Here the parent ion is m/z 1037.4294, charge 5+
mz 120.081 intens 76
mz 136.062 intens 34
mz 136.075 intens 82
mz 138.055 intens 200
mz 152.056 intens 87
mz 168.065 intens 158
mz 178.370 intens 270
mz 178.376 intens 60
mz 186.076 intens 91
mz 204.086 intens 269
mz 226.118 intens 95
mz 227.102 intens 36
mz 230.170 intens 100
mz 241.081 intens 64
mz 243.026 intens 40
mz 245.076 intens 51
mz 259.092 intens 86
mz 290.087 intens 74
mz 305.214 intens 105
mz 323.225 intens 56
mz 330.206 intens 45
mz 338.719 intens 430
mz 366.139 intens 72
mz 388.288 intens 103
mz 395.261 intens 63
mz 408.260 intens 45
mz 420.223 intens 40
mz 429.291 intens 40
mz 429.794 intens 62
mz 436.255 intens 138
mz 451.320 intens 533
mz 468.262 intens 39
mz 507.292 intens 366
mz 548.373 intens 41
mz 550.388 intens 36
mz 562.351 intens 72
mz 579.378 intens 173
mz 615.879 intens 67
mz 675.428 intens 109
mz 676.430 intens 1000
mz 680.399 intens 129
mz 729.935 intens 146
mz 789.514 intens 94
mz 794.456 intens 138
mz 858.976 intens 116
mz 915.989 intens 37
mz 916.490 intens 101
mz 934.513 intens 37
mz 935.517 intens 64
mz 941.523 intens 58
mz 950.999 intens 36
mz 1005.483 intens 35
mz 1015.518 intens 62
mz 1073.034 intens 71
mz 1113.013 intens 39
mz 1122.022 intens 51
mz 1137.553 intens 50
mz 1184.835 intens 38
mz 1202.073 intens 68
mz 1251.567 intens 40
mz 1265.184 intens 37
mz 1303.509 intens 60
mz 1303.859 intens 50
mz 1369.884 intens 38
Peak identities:
| m/z | ion |
|---|---|
| 226.118 | int. PQ |
| 241.081 | int. EE-H2O |
| 245.076 | int. ED |
| 259.092 | int. EE |
| 305.214 | cleaved tag |
| 330.206 | y3-NH3(2+) |
| 338.719 | y3(2+) |
| 395.261 | y4(2+) |
| 408.260 | a1 |
| 436.255 | b1 |
| 451.320 | y1 |
| 507.292 | b2 |
| 562.351 | y2-NH3 |
| 579.378 | y2 |
| 615.879 | b6(2+) |
| 676.430 | y3 |
| 680.399 | b7(2+) |
| 729.935 | b8(2+) |
| 789.514 | y4 |
| 794.456 | b9(2+) |
| 858.976 | b10(2+) |
| 916.490 | b11(2+) |
| 950.999 | b12-H3PO4(2+) |
| 1015.518 | b13-H3PO4(2+) |
| 1073.034 | b14-H3PO4(2+) |
| 1113.013 | b14-H2O(2+) |
| 1122.022 | b14(2+) |
| 1137.553 | b15-H3PO4(2+) |
| 1202.073 | b16-H3PO4(2+) |
Proposed peptide: (tmtpro)-MAPPPK(tmtpro)EVEEDS(ph)EDEEM(ox)S(ph)EDEDDS(ph)S(ph)GEEEVVIPQK(tmtpro) [almost certain]
Mods: a TMTpro tag on the N-terminus, a TMTpro tag on K6, phosphorylation on S12, oxidation on M17, phosphorylation on S18, phosphorylation on S24, phosphorylation on S25 and a TMTpro tag on K35
Molecular formula: C184[13C]21H327N41[15N]6O95P4S2
Mass error: -0.3 ppm
Matched intensity: 62%
Bonds covered: 13 of 34
Protein match: Nucleolin (Ncl, P09405)
Taxon: Mus musculus

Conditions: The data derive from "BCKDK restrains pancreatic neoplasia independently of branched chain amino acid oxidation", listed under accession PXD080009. The sample is from Mus musculus. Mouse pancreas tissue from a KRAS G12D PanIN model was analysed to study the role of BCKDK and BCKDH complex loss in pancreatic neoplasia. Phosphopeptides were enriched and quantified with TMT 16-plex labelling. Recorded for this sample: material: pancreas tissue; extract: phosphopeptide enrichment (Fe-NTA). The protease here was trypsin. Tandem mass spectra were obtained on Orbitrap Fusion Lumos by means of HCD fragmentation.